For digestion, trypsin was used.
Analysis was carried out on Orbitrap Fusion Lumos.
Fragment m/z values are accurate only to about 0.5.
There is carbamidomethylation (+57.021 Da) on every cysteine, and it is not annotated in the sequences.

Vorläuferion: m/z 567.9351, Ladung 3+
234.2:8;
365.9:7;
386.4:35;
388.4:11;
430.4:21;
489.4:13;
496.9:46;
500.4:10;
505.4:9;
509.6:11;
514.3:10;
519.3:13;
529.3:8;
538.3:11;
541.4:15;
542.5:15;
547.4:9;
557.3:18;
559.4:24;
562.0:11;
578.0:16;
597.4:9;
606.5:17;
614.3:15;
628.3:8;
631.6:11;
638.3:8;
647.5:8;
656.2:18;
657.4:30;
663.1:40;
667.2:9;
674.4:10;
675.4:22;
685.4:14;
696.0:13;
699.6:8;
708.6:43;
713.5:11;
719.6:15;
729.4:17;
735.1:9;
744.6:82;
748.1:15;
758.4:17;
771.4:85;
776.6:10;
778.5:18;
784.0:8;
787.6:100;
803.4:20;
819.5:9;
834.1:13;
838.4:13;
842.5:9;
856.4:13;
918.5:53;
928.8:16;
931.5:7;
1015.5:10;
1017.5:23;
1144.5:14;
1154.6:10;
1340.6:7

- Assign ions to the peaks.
  234.2 y2 | 386.4 y7(2+) | 430.4 y4 | 500.4 y9-18(2+) | 509.6 y9(2+) | 541.4 y5-18 | 559.4 y5 | 562.0 precursor-18(3+) | 578.0 y10(2+) | 667.2 b7-18 | 674.4 y6 | 685.4 b7 or b13(2+) | 699.6 y12-18(2+) | 708.6 y12(2+) | 735.1 b14(2+) or y13-18(2+) | 771.4 y7 | 778.5 b15(2+) or y14-18(2+) | 787.6 y14(2+) | 918.5 y8 | 931.5 b9 | 1017.5 y9 | 1154.6 y10

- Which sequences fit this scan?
  GASATCHVFPDEPVSK (prob. 0.99)

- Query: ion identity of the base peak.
  m/z 787.6 is y14(2+): the last 14 residues (SATCHVFPDEPVSK), charge 2+.

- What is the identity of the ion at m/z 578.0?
  The peak at m/z 578.0 is assigned to y10(2+), which represents the last 10 residues (HVFPDEPVSK), charge 2+.

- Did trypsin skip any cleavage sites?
  No missed sites.

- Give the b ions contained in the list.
  b9.